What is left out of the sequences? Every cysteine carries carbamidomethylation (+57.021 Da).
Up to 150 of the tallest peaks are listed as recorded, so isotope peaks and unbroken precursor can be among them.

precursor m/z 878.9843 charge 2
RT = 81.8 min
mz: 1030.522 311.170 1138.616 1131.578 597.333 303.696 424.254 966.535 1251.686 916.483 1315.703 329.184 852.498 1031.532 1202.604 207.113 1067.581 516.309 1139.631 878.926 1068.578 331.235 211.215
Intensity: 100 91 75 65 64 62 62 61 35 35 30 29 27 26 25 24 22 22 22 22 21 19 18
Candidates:
1. GIASILATGGPGM(+15.99)VNAALK 0.90
Modifications: oxidation on M13; Error: -0.7 ppm; Matched intensity: 71%; Cleavages seen: 8 of 18; From protein: Aldehyde-alcohol dehydrogenase (adhE, A0AAX1K2M4); Species: Streptococcus mutans; Measured neutral mass: 1755.954 Da
Identified fragments: y_3 = 331.235, y_5 = 516.309, y_9 = 916.483, y_11 = 1030.522, y_12 = 1131.578, y_13 = 1202.604, y_14 = 1315.703, b_4 = 329.184, y_11-CH4SO = 966.535, y_12-CH4SO = 1067.581, y_13-CH4SO = 1138.616, b_4-H2O = 311.170, b_5-H2O = 424.254, y_11 iso1 = 1031.532, y_12-CH4SO iso1 = 1068.578

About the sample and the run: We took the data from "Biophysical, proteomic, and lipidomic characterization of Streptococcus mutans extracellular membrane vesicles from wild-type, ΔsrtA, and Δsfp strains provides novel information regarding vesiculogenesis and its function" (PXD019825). Material from Streptococcus mutans serotype C was analysed. The sample: material: cytoplasmic membrane; medium: Terleckyj defined medium; genotype: sfp deletion. The proteins underwent trypsin digestion. Data acquired on Q Exactive HF.